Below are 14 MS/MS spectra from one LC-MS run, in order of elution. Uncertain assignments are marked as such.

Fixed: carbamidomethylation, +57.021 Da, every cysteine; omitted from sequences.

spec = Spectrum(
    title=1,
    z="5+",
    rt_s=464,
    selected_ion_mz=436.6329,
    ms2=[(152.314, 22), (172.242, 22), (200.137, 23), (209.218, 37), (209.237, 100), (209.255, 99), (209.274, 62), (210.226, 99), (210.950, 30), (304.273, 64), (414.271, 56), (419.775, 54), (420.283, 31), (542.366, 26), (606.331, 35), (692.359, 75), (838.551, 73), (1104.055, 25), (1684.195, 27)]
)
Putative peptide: AAAKPAQSAGDDEEPAKKPAVK (0.60)
Fragment ions: 414.271 y4; 542.366 y5; 838.551 y8; 419.775 y8²⁺; 606.331 y11²⁺; 692.359 y13²⁺

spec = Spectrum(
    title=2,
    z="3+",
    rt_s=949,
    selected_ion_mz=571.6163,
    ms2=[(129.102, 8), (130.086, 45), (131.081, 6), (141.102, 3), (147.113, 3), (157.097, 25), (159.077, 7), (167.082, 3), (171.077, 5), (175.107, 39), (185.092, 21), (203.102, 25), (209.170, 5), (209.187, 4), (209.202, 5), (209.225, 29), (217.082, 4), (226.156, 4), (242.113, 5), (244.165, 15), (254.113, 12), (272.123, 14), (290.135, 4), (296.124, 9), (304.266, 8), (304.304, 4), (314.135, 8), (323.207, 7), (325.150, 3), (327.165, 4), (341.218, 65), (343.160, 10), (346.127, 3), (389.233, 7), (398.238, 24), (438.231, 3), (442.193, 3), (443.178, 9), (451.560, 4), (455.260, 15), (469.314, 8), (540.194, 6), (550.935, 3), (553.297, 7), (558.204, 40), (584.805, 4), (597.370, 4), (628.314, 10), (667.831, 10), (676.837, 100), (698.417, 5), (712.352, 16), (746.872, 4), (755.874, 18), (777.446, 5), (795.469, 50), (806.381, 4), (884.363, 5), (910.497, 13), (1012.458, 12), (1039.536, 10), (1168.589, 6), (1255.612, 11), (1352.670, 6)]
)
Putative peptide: TTSAPSEEDPTQKPPK (0.99)
Fragment ions: 147.113 y1; 244.165 y2; 341.218 y3; 469.314 y4; 597.370 y5; 698.417 y6; 795.469 y7; 398.238 y7²⁺; 910.497 y8; 1039.536 y9; 1168.589 y10; 584.805 y10²⁺; 1255.612 y11; 628.314 y11²⁺; 1352.670 y12; 676.837 y12²⁺; 712.352 y13²⁺; 755.874 y14²⁺; 806.381 y15²⁺; 203.102 b2; 290.135 b3; 129.102 y1-H2O; 130.086 y1-NH3; 226.156 y2-H2O; 323.207 y3-H2O; 389.233 y7-H2O²⁺; 667.831 y12-H2O²⁺; 746.872 y14-H2O²⁺; 185.092 b2-H2O; 272.123 b3-H2O; 343.160 b4-H2O; 175.107 a2; 131.081 int. SA-CO; 159.077 int. SA; 217.082 int. SE; 296.124 int. PSE-H2O; 314.135 int. PSE; 327.165 int. PTQ; 346.127 int. SEE; 442.193 int. DPTQ; 443.178 int. PSEE; 455.260 int. PTQK; 558.204 int. PSEED

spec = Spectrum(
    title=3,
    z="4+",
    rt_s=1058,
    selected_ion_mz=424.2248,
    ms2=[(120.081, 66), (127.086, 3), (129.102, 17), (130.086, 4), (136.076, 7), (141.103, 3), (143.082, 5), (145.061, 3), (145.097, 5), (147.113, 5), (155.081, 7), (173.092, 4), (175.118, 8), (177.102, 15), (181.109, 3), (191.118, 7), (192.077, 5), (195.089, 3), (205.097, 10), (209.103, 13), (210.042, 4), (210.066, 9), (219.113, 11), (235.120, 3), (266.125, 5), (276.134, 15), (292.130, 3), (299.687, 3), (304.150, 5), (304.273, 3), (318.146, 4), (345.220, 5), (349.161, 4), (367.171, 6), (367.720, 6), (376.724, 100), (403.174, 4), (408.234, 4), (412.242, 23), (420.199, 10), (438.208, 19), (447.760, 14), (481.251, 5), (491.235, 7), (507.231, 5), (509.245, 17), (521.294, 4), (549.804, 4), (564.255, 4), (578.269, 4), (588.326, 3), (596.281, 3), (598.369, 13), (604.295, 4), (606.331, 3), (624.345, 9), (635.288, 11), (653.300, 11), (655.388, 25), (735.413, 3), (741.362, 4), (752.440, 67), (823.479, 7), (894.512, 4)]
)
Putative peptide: AHGTAASGFAAPGPRPTK (0.99)
Fragment ions: 147.113 y1; 598.369 y5; 299.687 y5²⁺; 655.388 y6; 752.440 y7; 376.724 y7²⁺; 823.479 y8; 412.242 y8²⁺; 894.512 y9; 447.760 y9²⁺; 521.294 y10²⁺; 549.804 y11²⁺; 209.103 b2; 266.125 b3; 367.171 b4; 438.208 b5; 509.245 b6; 596.281 b7; 653.300 b8; 129.102 y1-H2O; 130.086 y1-NH3; 735.413 y7-NH3; 367.720 y7-H2O²⁺; 349.161 b4-H2O; 420.199 b5-H2O; 491.235 b6-H2O; 578.269 b7-H2O; 635.288 b8-H2O; 318.146 b8-H2O²⁺; 181.109 a2; 481.251 a6; 127.086 int. PG-CO; 143.082 int. AA; 145.061 int. SG; 145.097 int. TA-CO; 155.081 int. PG; 173.092 int. TA; 177.102 int. GF-CO; 191.118 int. FA-CO; 195.089 int. HG; 205.097 int. GF; 219.113 int. FA; 276.134 int. GFA; 292.130 int. SGF; 408.234 int. PGPR; 120.081 F immonium

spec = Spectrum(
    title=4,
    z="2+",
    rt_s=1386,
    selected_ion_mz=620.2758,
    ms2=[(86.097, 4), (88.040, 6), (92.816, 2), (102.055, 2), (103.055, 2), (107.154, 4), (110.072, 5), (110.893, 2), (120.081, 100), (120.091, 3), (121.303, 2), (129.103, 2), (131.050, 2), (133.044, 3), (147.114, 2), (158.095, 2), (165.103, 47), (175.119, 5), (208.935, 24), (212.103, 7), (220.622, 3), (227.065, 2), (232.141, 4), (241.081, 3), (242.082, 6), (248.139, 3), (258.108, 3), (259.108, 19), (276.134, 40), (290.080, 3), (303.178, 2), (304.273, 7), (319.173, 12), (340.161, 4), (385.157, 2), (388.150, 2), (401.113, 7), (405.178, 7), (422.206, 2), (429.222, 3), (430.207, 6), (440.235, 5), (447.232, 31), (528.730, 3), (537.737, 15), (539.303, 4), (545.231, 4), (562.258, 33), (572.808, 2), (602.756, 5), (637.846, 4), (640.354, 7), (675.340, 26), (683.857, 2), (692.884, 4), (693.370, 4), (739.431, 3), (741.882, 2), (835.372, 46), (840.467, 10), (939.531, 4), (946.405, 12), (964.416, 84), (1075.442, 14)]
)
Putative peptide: FQECIDQSGR (0.99)
Fragment ions: 175.119 y1; 232.141 y2; 319.173 y3; 447.232 y4; 562.258 y5; 675.340 y6; 835.372 y7; 964.416 y8; 276.134 b2; 405.178 b3; 158.095 y1-NH3; 429.222 y4-H2O; 430.207 y4-NH3; 545.231 y5-NH3; 946.405 y8-H2O; 1075.442 y9-NH3; 537.737 y9-H2O²⁺; 259.108 b2-NH3; 388.150 b3-NH3; 248.139 a2; 258.108 int. QE; 290.080 int. EC; 86.097 L/I immonium; 88.040 D immonium; 102.055 E immonium; 120.081 F immonium; 133.044 C(cam) immonium

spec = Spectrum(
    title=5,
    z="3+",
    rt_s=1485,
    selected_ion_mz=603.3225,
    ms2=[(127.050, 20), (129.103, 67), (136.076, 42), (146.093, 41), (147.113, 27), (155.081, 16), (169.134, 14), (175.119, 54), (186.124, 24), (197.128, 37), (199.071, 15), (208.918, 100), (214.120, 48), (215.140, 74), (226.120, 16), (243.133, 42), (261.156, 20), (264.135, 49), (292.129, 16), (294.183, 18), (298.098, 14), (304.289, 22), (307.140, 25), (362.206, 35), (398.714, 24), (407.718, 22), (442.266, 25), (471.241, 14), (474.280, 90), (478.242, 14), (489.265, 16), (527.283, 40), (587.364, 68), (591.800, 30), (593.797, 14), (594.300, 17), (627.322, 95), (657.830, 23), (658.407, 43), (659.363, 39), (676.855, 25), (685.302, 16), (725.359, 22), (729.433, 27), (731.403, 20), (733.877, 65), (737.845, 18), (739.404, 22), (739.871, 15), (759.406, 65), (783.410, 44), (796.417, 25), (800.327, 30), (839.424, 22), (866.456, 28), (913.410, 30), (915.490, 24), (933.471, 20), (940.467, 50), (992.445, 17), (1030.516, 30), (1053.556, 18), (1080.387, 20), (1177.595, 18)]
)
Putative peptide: ELVNVAELGSHGNANKR (0.99)
Fragment ions: 175.119 y1; 659.363 y6; 796.417 y7; 398.714 y7²⁺; 940.467 y9; 1053.556 y10; 527.283 y10²⁺; 591.800 y11²⁺; 627.322 y12²⁺; 676.855 y13²⁺; 733.877 y14²⁺; 783.410 y15²⁺; 243.133 b2; 725.359 y14-NH3²⁺; 215.140 a2

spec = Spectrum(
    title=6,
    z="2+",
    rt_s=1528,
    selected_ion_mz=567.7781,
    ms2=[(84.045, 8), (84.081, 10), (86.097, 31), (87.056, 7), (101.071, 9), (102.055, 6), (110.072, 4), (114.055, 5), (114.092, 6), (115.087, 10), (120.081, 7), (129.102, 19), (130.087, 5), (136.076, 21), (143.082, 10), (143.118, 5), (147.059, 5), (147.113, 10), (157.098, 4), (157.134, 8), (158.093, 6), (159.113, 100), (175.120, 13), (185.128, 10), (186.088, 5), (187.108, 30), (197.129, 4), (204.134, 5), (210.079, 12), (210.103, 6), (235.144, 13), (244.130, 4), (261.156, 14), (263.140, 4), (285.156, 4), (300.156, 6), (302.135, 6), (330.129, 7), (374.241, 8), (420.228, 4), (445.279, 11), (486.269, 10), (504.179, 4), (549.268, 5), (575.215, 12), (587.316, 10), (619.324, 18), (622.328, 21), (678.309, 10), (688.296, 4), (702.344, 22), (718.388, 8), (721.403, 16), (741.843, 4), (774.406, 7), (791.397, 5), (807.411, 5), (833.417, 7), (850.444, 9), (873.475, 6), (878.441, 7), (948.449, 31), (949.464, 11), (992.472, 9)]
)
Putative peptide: AAGGSLEECLK (0.90)
Fragment ions: 147.113 y1; 420.228 y3; 549.268 y4; 678.309 y5; 791.397 y6; 992.472 y9; 143.082 b2; 129.102 y1-H2O; 130.087 y1-NH3; 115.087 a2; 84.045 E-H2O immonium; 84.081 K-NH3 immonium; 86.097 L/I immonium; 102.055 E immonium

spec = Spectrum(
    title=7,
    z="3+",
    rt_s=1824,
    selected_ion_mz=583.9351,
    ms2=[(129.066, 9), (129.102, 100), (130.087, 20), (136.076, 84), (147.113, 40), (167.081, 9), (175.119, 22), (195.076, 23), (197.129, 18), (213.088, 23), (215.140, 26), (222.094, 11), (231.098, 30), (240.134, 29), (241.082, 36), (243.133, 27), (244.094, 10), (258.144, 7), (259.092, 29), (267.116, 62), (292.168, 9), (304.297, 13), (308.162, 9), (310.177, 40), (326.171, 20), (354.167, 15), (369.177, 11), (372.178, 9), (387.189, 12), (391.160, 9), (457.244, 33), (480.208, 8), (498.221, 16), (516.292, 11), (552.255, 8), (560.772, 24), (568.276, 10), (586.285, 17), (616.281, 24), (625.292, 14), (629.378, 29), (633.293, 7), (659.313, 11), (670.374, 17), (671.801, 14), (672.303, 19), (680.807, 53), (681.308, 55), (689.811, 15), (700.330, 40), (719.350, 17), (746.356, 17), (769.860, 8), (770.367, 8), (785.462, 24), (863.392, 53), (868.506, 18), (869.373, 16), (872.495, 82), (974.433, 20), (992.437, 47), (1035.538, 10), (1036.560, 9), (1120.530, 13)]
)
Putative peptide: EEIEEKEYNEFYK (0.99)
Fragment ions: 147.113 y1; 310.177 y2; 457.244 y3; 586.285 y4; 700.330 y5; 863.392 y6; 992.437 y7; 1120.530 y8; 560.772 y8²⁺; 625.292 y9²⁺; 689.811 y10²⁺; 746.356 y11²⁺; 259.092 b2; 372.178 b3; 129.102 y1-H2O; 130.087 y1-NH3; 292.168 y2-H2O; 568.276 y4-H2O; 974.433 y7-H2O; 552.255 y8-NH3²⁺; 616.281 y9-H2O²⁺; 680.807 y10-H2O²⁺; 241.082 b2-H2O; 354.167 b3-H2O; 231.098 a2; 215.140 int. EI-CO; 240.134 int. EK-H2O; 243.133 int. EI; 244.094 int. NE; 258.144 int. EK; 369.177 int. EEK-H2O; 387.189 int. EEK; 391.160 int. NEF; 136.076 Y immonium; 681.308 y10-H2O²⁺ iso1

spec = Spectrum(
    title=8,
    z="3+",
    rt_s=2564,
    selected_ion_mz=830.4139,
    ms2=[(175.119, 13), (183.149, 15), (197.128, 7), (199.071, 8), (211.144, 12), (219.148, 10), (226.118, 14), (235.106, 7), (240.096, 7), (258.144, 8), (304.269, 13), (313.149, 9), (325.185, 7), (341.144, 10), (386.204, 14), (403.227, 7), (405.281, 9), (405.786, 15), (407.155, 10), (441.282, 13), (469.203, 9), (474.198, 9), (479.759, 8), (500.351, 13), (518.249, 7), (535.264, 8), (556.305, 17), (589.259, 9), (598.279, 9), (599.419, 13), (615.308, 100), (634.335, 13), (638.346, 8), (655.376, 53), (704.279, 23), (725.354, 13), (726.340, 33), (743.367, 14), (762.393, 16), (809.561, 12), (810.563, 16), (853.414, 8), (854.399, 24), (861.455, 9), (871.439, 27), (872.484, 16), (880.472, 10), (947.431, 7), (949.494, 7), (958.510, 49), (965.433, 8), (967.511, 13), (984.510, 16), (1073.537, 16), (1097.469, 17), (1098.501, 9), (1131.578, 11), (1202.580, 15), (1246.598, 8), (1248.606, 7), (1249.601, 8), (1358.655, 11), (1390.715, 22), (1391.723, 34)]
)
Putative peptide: KNVVDVPQSFEDFLQQPDQQK (0.99)
Fragment ions: 403.227 y3; 518.249 y4; 615.308 y5; 743.367 y6; 871.439 y7; 984.510 y8; 1131.578 y9; 1246.598 y10; 441.282 b4; 556.305 b5; 655.376 b6; 880.472 b8; 967.511 b9; 1358.655 b12; 258.144 y2-NH3; 386.204 y3-NH3; 598.279 y5-NH3; 725.354 y6-H2O; 726.340 y6-NH3; 853.414 y7-H2O; 854.399 y7-NH3; 226.118 b2-NH3; 325.185 b3-NH3; 638.346 b6-NH3; 949.494 b9-H2O; 197.128 int. VP; 235.106 int. SF; 313.149 int. PQS; 341.144 int. QPD; 469.203 int. QQPD; 589.259 int. PQSFE

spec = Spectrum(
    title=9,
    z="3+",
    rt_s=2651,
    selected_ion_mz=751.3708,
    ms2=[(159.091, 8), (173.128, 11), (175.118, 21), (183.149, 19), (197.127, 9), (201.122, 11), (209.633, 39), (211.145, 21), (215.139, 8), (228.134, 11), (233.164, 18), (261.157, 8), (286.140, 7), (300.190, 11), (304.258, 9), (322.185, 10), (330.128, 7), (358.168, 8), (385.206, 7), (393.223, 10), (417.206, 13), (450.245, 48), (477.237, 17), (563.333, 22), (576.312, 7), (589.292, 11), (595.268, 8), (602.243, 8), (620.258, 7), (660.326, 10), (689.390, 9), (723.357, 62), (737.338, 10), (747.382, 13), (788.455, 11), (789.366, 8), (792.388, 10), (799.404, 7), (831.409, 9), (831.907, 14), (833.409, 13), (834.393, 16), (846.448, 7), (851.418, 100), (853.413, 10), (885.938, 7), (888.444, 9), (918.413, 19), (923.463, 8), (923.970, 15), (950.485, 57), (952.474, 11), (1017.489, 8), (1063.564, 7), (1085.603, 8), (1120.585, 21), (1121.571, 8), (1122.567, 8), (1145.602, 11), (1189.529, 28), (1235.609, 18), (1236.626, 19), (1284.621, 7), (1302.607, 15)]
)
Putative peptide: SKGSSAAAEEVDGLVQCLGAFR (0.99)
Fragment ions: 175.118 y1; 322.185 y2; 393.223 y3; 450.245 y4; 563.333 y5; 723.357 y6; 851.418 y7; 950.485 y8; 1063.564 y9; 1120.585 y10; 1235.609 y11; 589.292 b7; 660.326 b8; 789.366 b9; 918.413 b10; 1017.489 b11; 1189.529 b13; 595.268 b13²⁺; 1302.607 b14; 834.393 y7-NH3; 228.134 int. VQ; 286.140 int. DGL; 330.128 int. AEE; 385.206 int. VDGL

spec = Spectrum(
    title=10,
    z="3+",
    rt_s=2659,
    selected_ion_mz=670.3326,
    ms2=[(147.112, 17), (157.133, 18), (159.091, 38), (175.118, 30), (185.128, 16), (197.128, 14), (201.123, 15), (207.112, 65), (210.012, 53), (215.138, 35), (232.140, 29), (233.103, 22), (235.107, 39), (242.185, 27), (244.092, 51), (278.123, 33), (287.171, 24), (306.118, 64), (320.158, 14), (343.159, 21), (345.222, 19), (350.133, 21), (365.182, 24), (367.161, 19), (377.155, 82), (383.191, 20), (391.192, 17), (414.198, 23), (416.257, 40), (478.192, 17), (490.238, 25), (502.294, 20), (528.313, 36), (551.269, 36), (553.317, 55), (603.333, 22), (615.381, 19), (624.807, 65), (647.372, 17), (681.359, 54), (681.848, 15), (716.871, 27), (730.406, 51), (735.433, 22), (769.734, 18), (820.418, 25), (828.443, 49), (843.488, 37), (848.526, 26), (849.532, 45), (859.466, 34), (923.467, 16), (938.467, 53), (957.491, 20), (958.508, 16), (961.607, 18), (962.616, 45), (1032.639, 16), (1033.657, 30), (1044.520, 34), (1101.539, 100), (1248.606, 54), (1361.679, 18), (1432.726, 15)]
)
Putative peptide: YADQVALFGSEFQHALGR (0.99)
Fragment ions: 175.118 y1; 232.140 y2; 345.222 y3; 416.257 y4; 553.317 y5; 828.443 y7; 957.491 y8; 1044.520 y9; 1101.539 y10; 551.269 y10²⁺; 1248.606 y11; 624.807 y11²⁺; 1361.679 y12; 681.359 y12²⁺; 1432.726 y13; 716.871 y13²⁺; 923.467 y17²⁺; 235.107 b2; 350.133 b3; 478.192 b4; 207.112 a2; 343.159 int. DQV; 414.198 int. ADQV

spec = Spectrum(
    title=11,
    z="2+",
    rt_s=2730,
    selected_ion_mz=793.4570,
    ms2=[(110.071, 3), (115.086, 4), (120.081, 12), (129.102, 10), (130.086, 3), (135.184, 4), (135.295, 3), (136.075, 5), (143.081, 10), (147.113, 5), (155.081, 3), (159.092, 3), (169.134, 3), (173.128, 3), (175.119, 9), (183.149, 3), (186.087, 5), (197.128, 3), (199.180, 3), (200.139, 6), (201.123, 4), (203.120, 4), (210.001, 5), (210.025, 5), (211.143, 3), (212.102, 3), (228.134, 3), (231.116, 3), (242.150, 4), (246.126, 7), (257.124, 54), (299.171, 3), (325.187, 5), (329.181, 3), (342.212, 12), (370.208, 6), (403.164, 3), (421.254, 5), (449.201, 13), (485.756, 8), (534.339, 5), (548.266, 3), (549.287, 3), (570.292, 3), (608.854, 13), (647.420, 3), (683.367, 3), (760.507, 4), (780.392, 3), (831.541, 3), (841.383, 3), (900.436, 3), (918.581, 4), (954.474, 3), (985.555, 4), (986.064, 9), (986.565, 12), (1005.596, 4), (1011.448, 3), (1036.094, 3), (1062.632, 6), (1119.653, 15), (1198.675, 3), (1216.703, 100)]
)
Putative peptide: AANLPGGSSALIIFVR (0.99)
Fragment ions: 175.119 y1; 421.254 y3; 534.339 y4; 647.420 y5; 760.507 y6; 831.541 y7; 918.581 y8; 1005.596 y9; 1062.632 y10; 1119.653 y11; 1216.703 y12; 608.854 y12²⁺; 143.081 b2; 257.124 b3; 370.208 b4; 115.086 a2; 342.212 a4; 155.081 int. PG; 183.149 int. LP-CO; 186.087 int. AN; 200.139 int. NL-CO; 211.143 int. LP; 212.102 int. PGG; 228.134 int. NL; 299.171 int. ANL; 325.187 int. NLP; 120.081 F immonium

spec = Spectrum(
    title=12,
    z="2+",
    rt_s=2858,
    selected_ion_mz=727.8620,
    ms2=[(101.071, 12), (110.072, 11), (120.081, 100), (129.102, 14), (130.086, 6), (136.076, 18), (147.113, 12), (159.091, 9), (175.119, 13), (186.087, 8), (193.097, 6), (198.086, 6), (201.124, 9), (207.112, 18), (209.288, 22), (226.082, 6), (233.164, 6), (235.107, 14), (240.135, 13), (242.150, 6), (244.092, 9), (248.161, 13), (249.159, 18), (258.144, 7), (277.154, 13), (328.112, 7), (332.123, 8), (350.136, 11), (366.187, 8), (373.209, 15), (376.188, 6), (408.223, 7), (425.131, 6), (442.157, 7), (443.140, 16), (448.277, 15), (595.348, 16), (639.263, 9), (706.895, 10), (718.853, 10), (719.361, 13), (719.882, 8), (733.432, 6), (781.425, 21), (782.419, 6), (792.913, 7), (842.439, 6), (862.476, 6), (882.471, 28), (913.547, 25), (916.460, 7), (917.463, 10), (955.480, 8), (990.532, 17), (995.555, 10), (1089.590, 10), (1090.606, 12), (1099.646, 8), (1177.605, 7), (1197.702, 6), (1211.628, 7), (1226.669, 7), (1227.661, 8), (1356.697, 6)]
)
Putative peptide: QDTDLTWFSLTK (0.99)
Fragment ions: 147.113 y1; 248.161 y2; 448.277 y4; 595.348 y5; 781.425 y6; 882.471 y7; 995.555 y8; 1211.628 y10; 244.092 b2; 129.102 y1-H2O; 130.086 y1-NH3; 226.082 b2-H2O; 328.112 b3-NH3; 442.157 b4-H2O; 443.140 b4-NH3; 101.071 a1; 718.853 parent-H2O²⁺; 201.124 int. SL; 207.112 int. FS-CO; 235.107 int. FS; 120.081 F immonium; 159.091 W immonium; 719.361 parent-H2O²⁺ iso1

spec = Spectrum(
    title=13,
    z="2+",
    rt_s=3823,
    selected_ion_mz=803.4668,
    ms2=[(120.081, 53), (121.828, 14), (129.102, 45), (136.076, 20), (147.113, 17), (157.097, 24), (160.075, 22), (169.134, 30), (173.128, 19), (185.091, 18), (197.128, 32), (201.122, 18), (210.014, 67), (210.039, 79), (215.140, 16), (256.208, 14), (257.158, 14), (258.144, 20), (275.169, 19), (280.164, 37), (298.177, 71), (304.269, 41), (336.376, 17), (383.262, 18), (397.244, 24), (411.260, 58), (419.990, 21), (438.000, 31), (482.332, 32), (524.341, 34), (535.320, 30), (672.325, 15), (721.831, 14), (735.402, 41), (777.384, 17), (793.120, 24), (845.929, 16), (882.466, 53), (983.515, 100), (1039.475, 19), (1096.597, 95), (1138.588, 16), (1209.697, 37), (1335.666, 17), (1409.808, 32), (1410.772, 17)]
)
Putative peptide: VPSLLLTFAEFLQK (0.99)
Fragment ions: 147.113 y1; 275.169 y2; 535.320 y4; 735.402 y6; 882.466 y7; 983.515 y8; 1096.597 y9; 1209.697 y10; 1409.808 y12; 197.128 b2; 397.244 b4; 129.102 y1-H2O; 257.158 y2-H2O; 258.144 y2-NH3; 169.134 a2; 280.164 int. PSL-H2O; 298.177 int. PSL; 411.260 int. PSLL; 524.341 int. PSLLL; 120.081 F immonium

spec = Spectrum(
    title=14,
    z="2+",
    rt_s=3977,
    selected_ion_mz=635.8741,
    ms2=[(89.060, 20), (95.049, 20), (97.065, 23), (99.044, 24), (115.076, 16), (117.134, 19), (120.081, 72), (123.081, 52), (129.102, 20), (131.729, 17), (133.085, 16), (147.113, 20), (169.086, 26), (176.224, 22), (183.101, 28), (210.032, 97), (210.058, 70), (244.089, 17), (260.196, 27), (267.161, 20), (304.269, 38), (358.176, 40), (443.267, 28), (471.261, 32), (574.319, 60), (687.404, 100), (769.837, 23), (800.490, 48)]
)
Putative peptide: (-17.03)-QVFLILANELK (0.99)
Fragment ions: 147.113 y1; 260.196 y2; 574.319 y5; 687.404 y6; 800.490 y7; 358.176 b3; 471.261 b4; 129.102 y1-H2O; 443.267 a4; 120.081 F immonium

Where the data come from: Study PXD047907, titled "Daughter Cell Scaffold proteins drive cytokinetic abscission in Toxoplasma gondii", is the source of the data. Biological source: Toxoplasma gondii GT1. Sample details: material: tachyzoites. The protease used was trypsin. Acquisition instrument: Q Exactive.